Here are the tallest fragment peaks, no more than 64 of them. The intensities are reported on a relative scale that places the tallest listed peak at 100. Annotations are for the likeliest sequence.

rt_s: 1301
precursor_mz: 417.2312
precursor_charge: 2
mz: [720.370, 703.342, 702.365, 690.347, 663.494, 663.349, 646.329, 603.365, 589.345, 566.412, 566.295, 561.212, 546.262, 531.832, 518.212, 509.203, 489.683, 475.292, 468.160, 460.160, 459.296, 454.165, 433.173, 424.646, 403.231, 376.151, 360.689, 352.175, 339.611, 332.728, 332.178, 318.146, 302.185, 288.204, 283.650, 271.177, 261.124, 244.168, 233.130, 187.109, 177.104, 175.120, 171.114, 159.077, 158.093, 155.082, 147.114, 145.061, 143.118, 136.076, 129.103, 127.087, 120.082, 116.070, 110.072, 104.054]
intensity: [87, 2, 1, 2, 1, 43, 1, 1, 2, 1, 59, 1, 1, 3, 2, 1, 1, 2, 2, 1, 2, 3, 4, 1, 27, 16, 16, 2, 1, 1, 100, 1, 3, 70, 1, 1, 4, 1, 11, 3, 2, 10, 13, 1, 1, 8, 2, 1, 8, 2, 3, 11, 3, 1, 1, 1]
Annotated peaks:
mz,ion
175.120,y(1)
288.204,y(2)
403.231,y(3)
566.295,y(4)
283.650,y(4)(2+)
663.349,y(5)
332.178,y(5)(2+)
720.370,y(6)
360.689,y(6)(2+)
171.114,b(2)
546.262,b(5)
158.093,y(1)-NH3
271.177,y(2)-NH3
702.365,y(6)-H2O
703.342,y(6)-NH3
352.175,y(6)-NH3(2+)
143.118,a(2)
127.087,int(GP-CO)
155.082,int(GP)
233.130,int(PY-CO)
261.124,int(PY)
318.146,int(GPY)
376.151,int(PYD)
433.173,int(GPYD)
136.076,Imm-Y
Sequences that fit:
  LGPYDIR [high, 99%]
Formula: C38H60N10O11
Calculated monoisotopic mass: 832.4443 Da
Mass error: +4.2 ppm
Explained intensity: 90%
From protein: Metallo-beta-lactamase family protein (DVU_2014, Q72AI0)
Position in protein: 206-212
Protein's organism: Nitratidesulfovibrio vulgaris
Measured neutral mass: 832.448 Da
Residues the ladder does not order: none

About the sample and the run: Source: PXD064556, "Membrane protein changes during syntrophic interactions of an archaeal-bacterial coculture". Species in the dataset: Nitratidesulfovibrio vulgaris str. Hildenborough and Methanococcus maripaludis S2. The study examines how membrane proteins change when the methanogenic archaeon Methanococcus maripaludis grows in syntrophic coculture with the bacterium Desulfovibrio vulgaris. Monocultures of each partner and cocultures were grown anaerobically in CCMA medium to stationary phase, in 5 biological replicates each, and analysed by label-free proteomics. The sample: material: whole cells; medium: CCMA medium, anaerobic, 37 °C; time: stationary phase. Protein digestion was performed with trypsin. For these measurements the instrument was Orbitrap Exploris 480 and fragmentation was done by HCD.